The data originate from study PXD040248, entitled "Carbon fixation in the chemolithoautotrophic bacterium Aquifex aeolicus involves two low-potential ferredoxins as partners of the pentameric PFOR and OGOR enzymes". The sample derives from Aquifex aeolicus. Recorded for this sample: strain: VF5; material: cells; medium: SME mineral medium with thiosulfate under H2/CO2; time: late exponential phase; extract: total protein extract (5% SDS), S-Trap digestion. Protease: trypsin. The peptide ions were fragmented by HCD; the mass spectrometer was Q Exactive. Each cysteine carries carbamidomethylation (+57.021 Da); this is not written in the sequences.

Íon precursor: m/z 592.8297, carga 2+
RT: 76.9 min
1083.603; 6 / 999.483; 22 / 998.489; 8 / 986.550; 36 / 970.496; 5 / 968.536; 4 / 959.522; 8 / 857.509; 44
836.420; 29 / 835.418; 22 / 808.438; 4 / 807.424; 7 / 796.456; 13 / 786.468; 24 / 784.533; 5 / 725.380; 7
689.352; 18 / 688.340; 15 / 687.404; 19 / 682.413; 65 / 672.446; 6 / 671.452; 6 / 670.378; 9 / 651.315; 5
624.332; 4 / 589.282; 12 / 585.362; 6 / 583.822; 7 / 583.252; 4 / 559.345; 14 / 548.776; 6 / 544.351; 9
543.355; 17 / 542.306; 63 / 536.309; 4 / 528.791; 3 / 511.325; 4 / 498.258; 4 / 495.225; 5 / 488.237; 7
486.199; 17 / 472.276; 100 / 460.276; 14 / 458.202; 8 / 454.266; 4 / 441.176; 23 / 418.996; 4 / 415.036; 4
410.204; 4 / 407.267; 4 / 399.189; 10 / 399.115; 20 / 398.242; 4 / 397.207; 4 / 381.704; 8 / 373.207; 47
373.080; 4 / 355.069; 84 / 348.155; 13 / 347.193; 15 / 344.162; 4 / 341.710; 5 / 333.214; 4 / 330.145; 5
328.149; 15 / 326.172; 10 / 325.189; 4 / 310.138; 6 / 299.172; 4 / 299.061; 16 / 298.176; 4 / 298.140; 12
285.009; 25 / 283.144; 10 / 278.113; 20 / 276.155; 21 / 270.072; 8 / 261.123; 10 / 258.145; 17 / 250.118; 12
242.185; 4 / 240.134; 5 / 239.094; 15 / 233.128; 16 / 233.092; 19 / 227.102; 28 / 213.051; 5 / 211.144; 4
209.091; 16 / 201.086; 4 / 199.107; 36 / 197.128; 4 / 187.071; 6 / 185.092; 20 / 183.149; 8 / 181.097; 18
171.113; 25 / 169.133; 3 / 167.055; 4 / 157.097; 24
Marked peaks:
276.155 y2 +EK
347.193 y3 +A
460.276 y4 +L
559.345 y5 +V
687.404 y6 +Q
786.468 y7 +V
857.509 y8 +A
986.550 y9 +E
1083.603 y10 +P
542.306 y10²⁺
199.107 b2 +TP
328.149 b3 +E
399.189 b4 +A
498.258 b5 +V
725.380 b7 +QV
258.145 y2-H2O
670.378 y6-NH3
968.536 y9-H2O
181.097 b2-H2O
310.138 b3-H2O
171.113 a2
583.822 precursor-H2O²⁺
298.140 internal PEA
299.172 internal AVQ
397.207 internal PEAV
398.242 internal AVQV
624.332 internal PEAVQV
Peptide call: TPEAVQVLAEK
Est. probability: 0.99
Other contenders: -
Calculated mass: 1183.6449 Da | Cleavages seen: 9 of 10 | From protein: Uncharacterized protein aq_1873 (aq_1873, O67720) | Location: 321-331 | Taxon: Aquifex aeolicus | Order not shown by the fragments: E10-K11